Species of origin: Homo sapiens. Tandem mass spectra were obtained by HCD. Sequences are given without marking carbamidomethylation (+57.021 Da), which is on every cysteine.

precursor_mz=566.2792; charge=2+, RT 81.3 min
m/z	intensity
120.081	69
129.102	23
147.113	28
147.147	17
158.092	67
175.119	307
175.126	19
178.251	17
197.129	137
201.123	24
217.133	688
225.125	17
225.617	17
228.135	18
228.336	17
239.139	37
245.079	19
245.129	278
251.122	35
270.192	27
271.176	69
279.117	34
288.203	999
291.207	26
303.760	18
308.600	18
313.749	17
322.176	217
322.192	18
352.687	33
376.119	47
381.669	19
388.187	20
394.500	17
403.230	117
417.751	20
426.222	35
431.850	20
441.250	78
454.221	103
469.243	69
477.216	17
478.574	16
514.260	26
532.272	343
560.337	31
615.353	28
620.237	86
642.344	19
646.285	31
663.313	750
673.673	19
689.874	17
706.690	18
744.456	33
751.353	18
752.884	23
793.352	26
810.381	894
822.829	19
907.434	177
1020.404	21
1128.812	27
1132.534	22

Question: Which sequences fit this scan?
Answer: [Gln->pyro-Glu]-QLPFMEDLR, probability 99%

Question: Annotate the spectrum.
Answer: 288.203 (y2) | 810.381 (y6) | 663.313 (y5) | 217.133 (PF-CO internal) | 532.272 (y4) | 175.119 (y1) | 245.129 (PF internal) | 322.176 (b3) | 907.434 (y7) | 197.129 (a2) | 403.230 (y3) | 454.221 (y7 2+) | 620.237 (PFMED internal) | 441.250 (a4) | 469.243 (b4) | 120.081 (Imm-F) | 271.176 (y2-NH3) | 158.092 (y1-NH3) | 376.119 (MED internal) | 251.122 (FM-CO internal) | 279.117 (FM internal) | 646.285 (y5-NH3) | 270.192 (y2-H2O) | 793.352 (y6-NH3) | 514.260 (y4-H2O) | 245.079 (ED internal) | 225.125 (b2)

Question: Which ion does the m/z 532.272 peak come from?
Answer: That peak, m/z 532.272, is y4: the last 4 residues (EDLR), charge 1+.

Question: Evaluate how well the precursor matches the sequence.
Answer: The expected m/z is 566.2788, making the error +0.7 ppm.